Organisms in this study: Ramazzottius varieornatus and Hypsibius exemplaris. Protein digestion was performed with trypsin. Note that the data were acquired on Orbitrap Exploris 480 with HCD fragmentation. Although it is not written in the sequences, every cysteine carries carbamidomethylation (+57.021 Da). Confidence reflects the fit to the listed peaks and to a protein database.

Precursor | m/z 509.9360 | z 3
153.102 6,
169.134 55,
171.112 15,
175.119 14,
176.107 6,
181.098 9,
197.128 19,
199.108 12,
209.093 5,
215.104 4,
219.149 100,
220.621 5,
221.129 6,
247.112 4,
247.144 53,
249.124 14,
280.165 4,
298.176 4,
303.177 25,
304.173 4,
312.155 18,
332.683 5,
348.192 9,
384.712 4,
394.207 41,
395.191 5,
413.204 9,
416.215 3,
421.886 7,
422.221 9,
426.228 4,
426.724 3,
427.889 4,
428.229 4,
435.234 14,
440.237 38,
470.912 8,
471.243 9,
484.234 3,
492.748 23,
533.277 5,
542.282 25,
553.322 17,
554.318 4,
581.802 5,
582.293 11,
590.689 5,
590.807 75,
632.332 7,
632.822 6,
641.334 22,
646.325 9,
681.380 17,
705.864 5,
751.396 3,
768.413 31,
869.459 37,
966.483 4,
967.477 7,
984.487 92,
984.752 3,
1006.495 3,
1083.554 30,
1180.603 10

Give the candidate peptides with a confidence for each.
VFTPVDTSQLHQR
ID confidence: near certain, 99%
Competing matches: none

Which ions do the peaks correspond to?
internal PV-CO	169.134
internal TP-CO	171.112
y1	175.119
internal TP-H2O	181.098
internal PV	197.128
internal TP	199.108
internal VD	215.104
a2	219.149
y3^2+	220.621
internal FT-CO	221.129
b2	247.144
internal FT	249.124
internal TPV-H2O	280.165
internal TPV	298.176
y2	303.177
internal PVD	312.155
y5-NH3^2+	332.683
b3	348.192
y6^2+	384.712
y10^3+	394.207
internal TPVD	413.204
y7-H2O^2+	426.228
y7-NH3^2+	426.724
y11^3+	427.889
y7^2+	435.234
y3	440.237
y8-NH3^2+	484.234
y8^2+	492.748
y9-H2O^2+	533.277
y9^2+	542.282
y4	553.322
y10-H2O^2+	581.802
y10-NH3^2+	582.293
y10^2+	590.807
y11-H2O^2+	632.332
y11-NH3^2+	632.822
y11^2+	641.334
y5	681.380
y12-H2O^2+	705.864
y6	768.413
y7	869.459
y8-H2O	966.483
y8	984.487
y9	1083.554
y10	1180.603